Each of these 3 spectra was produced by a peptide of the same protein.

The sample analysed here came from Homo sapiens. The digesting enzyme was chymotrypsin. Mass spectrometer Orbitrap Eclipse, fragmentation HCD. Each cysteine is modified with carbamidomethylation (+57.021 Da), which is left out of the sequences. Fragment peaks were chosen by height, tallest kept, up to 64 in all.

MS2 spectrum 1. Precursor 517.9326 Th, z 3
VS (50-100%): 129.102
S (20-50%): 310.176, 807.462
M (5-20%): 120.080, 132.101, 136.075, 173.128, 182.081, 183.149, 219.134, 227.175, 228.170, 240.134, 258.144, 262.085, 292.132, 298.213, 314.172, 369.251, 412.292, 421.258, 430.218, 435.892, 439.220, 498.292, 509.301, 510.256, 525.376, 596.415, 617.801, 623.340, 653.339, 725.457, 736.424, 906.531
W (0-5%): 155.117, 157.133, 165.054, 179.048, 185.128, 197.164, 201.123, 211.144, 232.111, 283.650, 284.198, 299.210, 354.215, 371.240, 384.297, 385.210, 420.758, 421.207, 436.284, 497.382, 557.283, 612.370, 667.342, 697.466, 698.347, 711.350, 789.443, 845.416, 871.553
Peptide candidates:
  KKNPDDFKTCVSL | very high
Fragment ions: {"y1": 132.101, "y2": 219.134, "b2++": 129.102, "b3": 371.240, "b6": 698.347, "b7": 845.416, "b10++": 617.801, "b11++": 667.342, "y2-H2O": 201.123, "b3-NH3": 354.215, "b5-NH3++": 283.650, "imm(F)": 120.080}

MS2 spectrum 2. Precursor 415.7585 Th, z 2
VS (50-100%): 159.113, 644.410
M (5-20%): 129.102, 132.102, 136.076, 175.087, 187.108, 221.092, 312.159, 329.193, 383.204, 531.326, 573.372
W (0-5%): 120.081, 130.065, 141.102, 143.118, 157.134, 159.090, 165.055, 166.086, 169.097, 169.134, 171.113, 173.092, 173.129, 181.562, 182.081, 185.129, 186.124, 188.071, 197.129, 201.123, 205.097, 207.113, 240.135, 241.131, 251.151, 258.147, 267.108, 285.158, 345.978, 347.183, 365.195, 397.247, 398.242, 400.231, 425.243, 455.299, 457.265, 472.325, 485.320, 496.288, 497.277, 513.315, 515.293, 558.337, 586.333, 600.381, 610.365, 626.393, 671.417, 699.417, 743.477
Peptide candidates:
  SVATRALL | very high
Fragment ions: {"y1": 132.102, "y4": 472.325, "y5": 573.372, "y6": 644.410, "y7": 743.477, "b2": 187.108, "b3": 258.147, "b5": 515.293, "b6": 586.333, "b7": 699.417, "y4-NH3": 455.299, "y6-H2O": 626.393, "b2-H2O": 169.097, "b3-H2O": 240.135, "b6-NH3++": 285.158, "a2": 159.113, "a6": 558.337, "a7": 671.417, "internal-VA-CO": 143.118, "internal-AL-CO": 157.134, "internal-VA": 171.113, "internal-AT": 173.092, "internal-AL": 185.129, "internal-ATR": 329.193, "internal-ATRA": 400.231}

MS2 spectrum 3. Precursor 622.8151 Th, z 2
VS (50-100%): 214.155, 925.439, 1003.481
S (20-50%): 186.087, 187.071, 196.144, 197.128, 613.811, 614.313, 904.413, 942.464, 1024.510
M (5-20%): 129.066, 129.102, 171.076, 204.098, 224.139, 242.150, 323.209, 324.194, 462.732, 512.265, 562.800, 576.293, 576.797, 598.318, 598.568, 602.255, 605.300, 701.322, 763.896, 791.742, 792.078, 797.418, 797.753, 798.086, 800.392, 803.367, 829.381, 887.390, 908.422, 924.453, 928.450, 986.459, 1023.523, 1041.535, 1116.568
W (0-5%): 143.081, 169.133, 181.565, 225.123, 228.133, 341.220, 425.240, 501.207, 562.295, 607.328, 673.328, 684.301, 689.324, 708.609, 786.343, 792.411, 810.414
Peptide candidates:
  QIVTNRDDVQG | very high
Fragment ions: {"y2": 204.098, "y6": 689.324, "y7": 803.367, "y8": 904.413, "y9": 1003.481, "y10": 1116.568, "b2": 242.150, "b3": 341.220, "b8": 942.464, "b9": 1041.535, "y2-H2O": 186.087, "y2-NH3": 187.071, "y7-NH3": 786.343, "y8-NH3": 887.390, "y9-NH3": 986.459, "b2-H2O": 224.139, "b2-NH3": 225.123, "b3-H2O": 323.209, "b3-NH3": 324.194, "b4-NH3": 425.240, "b7-NH3": 810.414, "b8-H2O": 924.453, "b8-NH3": 925.439, "b8-H2O++": 462.732, "b9-H2O": 1023.523, "b9-NH3": 1024.510, "b9-H2O++": 512.265, "b10-H2O++": 576.293, "a2": 214.155, "parent-H2O++": 613.811, "internal-VQ": 228.133, "internal-NRDD": 501.207, "b10-H2O++ isotope": 576.797, "parent-H2O++ isotope": 614.313}

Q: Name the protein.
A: AP-2 complex subunit alpha-1 (AP2A1, O95782).

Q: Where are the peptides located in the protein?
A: KKNPDDFKTCVSL (216-228), QIVTNRDDVQG (467-477), SVATRALL (534-541).

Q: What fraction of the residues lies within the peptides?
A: Coverage = 32/977 residues = 3%.